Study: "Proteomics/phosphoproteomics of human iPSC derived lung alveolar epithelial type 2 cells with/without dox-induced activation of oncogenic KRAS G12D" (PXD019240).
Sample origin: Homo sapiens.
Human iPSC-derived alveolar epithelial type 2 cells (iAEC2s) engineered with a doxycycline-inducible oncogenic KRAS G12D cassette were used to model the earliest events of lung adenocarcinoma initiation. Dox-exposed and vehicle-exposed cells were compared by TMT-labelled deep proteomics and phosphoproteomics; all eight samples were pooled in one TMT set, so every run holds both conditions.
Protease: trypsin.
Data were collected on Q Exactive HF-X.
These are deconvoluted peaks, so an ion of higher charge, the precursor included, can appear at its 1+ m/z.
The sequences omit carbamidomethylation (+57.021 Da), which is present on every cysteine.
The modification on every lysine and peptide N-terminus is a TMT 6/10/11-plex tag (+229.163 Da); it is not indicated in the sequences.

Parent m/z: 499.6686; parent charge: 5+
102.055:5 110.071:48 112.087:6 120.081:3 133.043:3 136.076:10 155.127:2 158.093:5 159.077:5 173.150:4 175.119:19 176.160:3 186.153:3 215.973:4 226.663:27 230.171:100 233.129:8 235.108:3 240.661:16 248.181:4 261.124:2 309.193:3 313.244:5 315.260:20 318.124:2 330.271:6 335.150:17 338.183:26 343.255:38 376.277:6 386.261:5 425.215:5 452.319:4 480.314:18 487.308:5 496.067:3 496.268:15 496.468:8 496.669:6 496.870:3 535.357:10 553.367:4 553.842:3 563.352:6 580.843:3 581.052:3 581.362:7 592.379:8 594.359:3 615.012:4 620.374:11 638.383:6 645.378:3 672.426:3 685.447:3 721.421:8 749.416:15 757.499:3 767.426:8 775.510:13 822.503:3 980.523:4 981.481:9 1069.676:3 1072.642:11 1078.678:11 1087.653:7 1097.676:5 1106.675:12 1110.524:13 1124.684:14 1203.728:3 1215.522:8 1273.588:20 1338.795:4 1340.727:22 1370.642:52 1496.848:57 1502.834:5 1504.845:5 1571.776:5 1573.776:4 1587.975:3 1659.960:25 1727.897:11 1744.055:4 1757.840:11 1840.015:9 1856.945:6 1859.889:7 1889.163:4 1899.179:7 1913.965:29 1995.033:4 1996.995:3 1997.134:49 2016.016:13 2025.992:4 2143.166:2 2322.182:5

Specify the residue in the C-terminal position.
The residue is arginine (R).

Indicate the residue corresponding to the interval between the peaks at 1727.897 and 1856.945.
They sit 129.048 apart, and that matches glutamate (E) (residue mass 129.043).

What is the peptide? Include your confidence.
IHTGEKPYECKECR
Reliability: 0.99

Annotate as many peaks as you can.
175.119,y1
335.150,y2
981.481,y5
1110.524,y6
1273.588,y7
1370.642,y8
1727.897,y9
1856.945,y10
1913.965,y11
343.255,b1
480.314,b2
240.661,b2(2+)
581.362,b3
638.383,b4
767.426,b5
1124.684,b6
158.093,y1-17
318.124,y2-17
1996.995,y12-18
563.352,b3-18
620.374,b4-18
749.416,b5-18
1106.675,b6-18
553.842,b6-18(2+)
1203.728,b7-18
2143.166,b12-17
315.260,a1
452.319,a2
553.367,a3
496.067,p-18(5+)
496.268,p-17(5+)
159.077,internal TG
233.129,internal PY-28
261.124,internal PY
487.308,internal EK
645.378,internal TGEK
102.055,imm E
110.071,imm H
112.087,imm R-17
133.043,imm C(cam)
136.076,imm Y
230.171,tag ion
496.468,p-17(5+) M+1
496.669,p-17(5+) M+2
496.870,p-17(5+) M+3

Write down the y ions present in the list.
y1, y2, y5, y6, y7, y8, y9, y10 and y11.

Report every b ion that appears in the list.
b1, b2, b3, b4, b5 and b6.